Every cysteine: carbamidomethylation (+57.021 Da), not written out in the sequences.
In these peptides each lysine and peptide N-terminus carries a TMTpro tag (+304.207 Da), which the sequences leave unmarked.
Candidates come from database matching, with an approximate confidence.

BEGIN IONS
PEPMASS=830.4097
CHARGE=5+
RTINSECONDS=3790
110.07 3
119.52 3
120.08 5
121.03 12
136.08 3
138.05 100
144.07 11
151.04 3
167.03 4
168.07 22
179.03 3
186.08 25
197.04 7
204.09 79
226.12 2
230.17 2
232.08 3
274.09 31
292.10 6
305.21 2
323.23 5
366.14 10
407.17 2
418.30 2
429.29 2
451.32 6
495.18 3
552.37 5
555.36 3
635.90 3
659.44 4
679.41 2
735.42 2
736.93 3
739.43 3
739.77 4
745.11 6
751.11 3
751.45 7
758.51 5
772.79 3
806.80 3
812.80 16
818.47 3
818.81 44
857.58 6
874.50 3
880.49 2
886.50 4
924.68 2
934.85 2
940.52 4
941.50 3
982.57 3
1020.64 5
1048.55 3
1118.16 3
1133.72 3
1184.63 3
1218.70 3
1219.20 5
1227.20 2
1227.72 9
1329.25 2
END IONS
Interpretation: not identified
Measured neutral mass: 4147.012 Da

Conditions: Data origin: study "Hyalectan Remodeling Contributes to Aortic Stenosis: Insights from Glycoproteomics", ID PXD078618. This one is from Homo sapiens. Experimental condition: material: aortic valve leaflet; extract: guanidine HCl extract, glycopeptide enriched (HILIC-Z); multiplexed groups: control valve, noncalcified and calcified regions of diseased valve, pooled reference. The digesting enzyme was trypsin. Acquired on Orbitrap Ascend with HCD.